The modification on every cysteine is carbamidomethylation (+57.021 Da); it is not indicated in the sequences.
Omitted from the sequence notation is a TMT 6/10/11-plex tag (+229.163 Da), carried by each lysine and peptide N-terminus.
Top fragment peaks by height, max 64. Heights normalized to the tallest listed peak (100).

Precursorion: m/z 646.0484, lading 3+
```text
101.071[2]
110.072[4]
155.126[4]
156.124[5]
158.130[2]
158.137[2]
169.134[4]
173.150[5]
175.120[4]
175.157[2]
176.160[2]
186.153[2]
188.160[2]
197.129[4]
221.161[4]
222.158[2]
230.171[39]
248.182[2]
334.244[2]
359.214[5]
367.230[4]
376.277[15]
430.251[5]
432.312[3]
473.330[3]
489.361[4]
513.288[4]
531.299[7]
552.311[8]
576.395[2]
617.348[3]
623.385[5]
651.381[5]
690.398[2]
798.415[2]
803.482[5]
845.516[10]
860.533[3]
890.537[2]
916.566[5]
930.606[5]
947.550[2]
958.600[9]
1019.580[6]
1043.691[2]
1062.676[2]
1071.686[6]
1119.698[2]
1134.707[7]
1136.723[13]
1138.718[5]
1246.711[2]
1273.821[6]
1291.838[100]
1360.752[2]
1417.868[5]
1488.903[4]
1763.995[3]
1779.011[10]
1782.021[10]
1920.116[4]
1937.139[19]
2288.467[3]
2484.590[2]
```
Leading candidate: SSKEELNNSLK, 0.90
Calculated monoisotopic mass: 1935.1245 Da
Error: -0.6 ppm
Backbone bonds with an ion: 6 of 10
Source protein: Centromere protein F (CENPF, P49454)
Species: Homo sapiens
Observed mass: 1935.123 Da
Residues whose order the peaks leave open: S1-E4, L6-N7
Assigned peaks:
mz,ion
230.171,cleaved tag
376.277,y1
489.361,y2
576.395,y3
890.537,b4
1019.580,b5
1246.711,b7
1360.752,b8

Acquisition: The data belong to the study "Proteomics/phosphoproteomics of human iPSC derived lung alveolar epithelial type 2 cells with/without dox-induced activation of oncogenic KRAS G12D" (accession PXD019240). Sample origin: Homo sapiens. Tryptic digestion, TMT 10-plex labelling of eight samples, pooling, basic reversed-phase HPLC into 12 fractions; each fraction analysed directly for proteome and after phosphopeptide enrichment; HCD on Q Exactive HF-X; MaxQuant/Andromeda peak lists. Recorded for this sample: strain: iPSC line with NKX2-1 GFP and SFTPC tdTomato reporters; material: iPSC-derived alveolar epithelial type 2 cells; genotype: doxycycline-inducible KRAS G12D in AAVS1; extract: whole proteome; tmt mix: doxycycline vs vehicle. The protease here was trypsin. Acquisition instrument: Q Exactive HF-X. Processing: isotope clusters collapsed and converted to charge 1; other peaks left as measured.